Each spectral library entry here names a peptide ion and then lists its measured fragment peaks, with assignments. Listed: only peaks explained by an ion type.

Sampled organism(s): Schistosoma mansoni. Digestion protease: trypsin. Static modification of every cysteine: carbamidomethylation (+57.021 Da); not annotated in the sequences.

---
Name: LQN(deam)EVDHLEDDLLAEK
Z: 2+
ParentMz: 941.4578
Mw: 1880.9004
mz: [130.086,147.113,242.149,245.076,258.144,276.156,347.193,460.276,573.363,837.375,932.458,1045.541,1182.589,1297.630,1309.555,1422.631]
intensity: [28,46,31,23,47,29,57,20,20,17,39,16,35,19,100,44]
assignment: ["y1-NH3","y1","b2","N(deam)E internal","y2-H2O","y2","y3","y4","y5","b7","y8","y9","y10","y11","b11","b12"]
Estimated confidence: good, 90%